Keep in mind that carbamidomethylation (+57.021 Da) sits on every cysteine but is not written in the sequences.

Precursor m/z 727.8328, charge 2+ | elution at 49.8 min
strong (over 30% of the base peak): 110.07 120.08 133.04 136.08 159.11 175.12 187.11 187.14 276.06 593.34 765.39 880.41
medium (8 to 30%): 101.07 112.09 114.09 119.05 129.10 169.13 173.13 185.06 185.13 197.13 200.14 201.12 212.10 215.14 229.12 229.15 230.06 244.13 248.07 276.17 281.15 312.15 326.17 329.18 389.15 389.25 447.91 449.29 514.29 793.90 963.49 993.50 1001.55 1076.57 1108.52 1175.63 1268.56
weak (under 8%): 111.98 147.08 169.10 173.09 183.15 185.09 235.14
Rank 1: SVCDLDGDGFITR, near certain, 99%
Calculated monoisotopic mass: 1453.6507 Da
Backbone bonds with an ion: 9 of 12
Precursor neutral mass: 1453.651 Da
Cleavage: one end was not made by the enzyme
Fragment ions: [(175.12, "y1+"), (276.17, "y2+"), (389.25, "y3+"), (593.34, "y5+"), (765.39, "y7+"), (880.41, "y8+"), (993.50, "y9+"), (1108.52, "y10+"), (1268.56, "y11+"), (187.11, "b2+"), (169.10, "b2-H2O+"), (159.11, "a2+"), (389.15, "int CDL"), (112.09, "imm. R-NH3"), (120.08, "imm. F"), (133.04, "imm. C(cam)")]

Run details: Organism: Synechococcus elongatus PCC 7942 = FACHB-805. Sample conditions: strain: PCC 7942; material: isolated thylakoid membranes; genotype: wild type; medium: BG11; treatment: growth light (40 µmol photons m-2 s-1); time: 14 days. Proteolysis was carried out with trypsin. For these measurements the instrument was Q Exactive.